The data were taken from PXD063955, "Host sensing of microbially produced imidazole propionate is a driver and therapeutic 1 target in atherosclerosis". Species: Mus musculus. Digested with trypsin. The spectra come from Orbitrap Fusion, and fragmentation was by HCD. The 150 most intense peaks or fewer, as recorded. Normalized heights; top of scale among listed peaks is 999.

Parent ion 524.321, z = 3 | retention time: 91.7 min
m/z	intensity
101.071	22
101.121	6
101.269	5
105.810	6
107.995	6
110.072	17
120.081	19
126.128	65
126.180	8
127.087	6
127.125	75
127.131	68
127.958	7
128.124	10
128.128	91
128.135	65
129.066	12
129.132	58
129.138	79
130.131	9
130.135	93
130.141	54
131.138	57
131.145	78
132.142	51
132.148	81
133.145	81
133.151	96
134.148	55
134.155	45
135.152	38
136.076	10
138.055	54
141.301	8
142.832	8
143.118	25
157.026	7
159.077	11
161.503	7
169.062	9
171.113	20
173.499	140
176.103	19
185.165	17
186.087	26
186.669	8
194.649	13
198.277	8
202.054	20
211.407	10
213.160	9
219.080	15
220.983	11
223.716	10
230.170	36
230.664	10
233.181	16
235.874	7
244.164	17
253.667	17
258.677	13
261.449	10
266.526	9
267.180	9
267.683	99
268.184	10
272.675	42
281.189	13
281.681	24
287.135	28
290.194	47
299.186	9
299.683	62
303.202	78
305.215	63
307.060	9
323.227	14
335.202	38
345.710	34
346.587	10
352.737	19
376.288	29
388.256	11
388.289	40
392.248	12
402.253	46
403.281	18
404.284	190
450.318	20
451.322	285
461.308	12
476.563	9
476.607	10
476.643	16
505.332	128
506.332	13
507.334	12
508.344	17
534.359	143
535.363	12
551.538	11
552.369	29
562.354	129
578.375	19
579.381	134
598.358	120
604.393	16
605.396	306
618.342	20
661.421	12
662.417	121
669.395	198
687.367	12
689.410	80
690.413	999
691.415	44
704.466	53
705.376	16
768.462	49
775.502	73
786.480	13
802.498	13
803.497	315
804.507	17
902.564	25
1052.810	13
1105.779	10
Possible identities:
  (+304.21)-VTGQIVAM(+15.99)K(+304.21)	0.99
PTMs: a TMTpro tag on the N-terminus, oxidation on M8 and a TMTpro tag on K9 | Formula: C57[13C]14H125N13[15N]4O19S | Monoisotopic mass: 1569.9409 Da | Matched intensity: 78% | Bond coverage: 8 of 8 | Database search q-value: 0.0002 | Protein's organism: Mus musculus | Neutral mass: 1569.941 Da | Residues whose order the peaks leave open: none
Assigned peaks: 101.071: Imm-Q | 126.128: reporter | 127.125: reporter | 127.131: reporter | 128.124: reporter | 128.128: reporter | 128.135: reporter | 129.132: reporter | 129.138: reporter | 130.131: reporter | 130.135: reporter | 130.141: reporter | 131.138: reporter | 131.145: reporter | 132.142: reporter | 132.148: reporter | 133.145: reporter | 133.151: reporter | 134.148: reporter | 134.155: reporter | 135.152: reporter | 143.118: internal VA-CO | 159.077: internal TG | 171.113: internal VA | 185.165: internal IV-CO | 186.087: internal GQ | 213.160: internal IV | 219.080: internal AM(+15.99) | 267.683: y2-CH4SO++ | 268.184: y2-CH4SO++ isotope | 287.135: internal TGQ | 299.683: y2++ | 303.202: y3-CH4SO++ | 305.215: cleaved tag | 335.202: y3++ | 376.288: a1 | 404.284: b1 | 451.322: y1 | 505.332: b2 | 506.332: b2 isotope | 534.359: a3 | 535.363: a3 isotope | 562.354: b3 | 598.358: y2 | 605.396: y3-CH4SO | 662.417: a4 | 669.395: y3 | 690.413: b4 | 691.415: b4 isotope | 704.466: y4-CH4SO | 768.462: y4 | 775.502: a5 | 803.497: b5 | 804.507: b5 isotope | 902.564: b6